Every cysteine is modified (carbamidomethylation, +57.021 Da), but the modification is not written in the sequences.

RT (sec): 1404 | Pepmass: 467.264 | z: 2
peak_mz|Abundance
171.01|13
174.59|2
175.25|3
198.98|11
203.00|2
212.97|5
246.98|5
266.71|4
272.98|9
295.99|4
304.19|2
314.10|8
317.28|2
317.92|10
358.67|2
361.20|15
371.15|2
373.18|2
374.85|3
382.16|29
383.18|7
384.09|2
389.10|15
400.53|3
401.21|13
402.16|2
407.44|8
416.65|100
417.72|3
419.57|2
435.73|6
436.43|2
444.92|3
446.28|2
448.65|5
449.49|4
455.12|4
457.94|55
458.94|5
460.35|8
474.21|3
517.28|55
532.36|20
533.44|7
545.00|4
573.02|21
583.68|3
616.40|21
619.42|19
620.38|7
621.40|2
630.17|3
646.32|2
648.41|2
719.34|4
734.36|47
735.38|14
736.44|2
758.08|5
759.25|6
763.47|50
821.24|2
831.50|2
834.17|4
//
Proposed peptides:
1. VAFVGVGER: 0.99
Modifications: none
Calculated monoisotopic mass: 932.5080 Da
Intensity explained: 39%
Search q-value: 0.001
Protein's organism: Akkermansia muciniphila
Residues the ladder does not order: V1-A2
Labelled peaks:
175.25  y1
304.19  y2
361.20  y3
460.35  y4
517.28  y5
616.40  y6
763.47  y7
382.16  y7++
171.01  b2
317.92  b3
474.21  b5
446.28  a5
457.94  precursor-H2O++

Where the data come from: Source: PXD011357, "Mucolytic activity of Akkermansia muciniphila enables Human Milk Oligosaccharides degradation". The sample originates from Akkermansia muciniphila ATCC BAA-835. Sample details: strain: Muc T (ATCC BAA-835); material: cells; genotype: wild type; medium: basal medium with 0.5% purified mucin; time: 15 h. Protein digestion was performed with trypsin. Instrument used: LTQ Orbitrap. Fragmentation used: CID. Fragment tolerance: 0.5 m/z.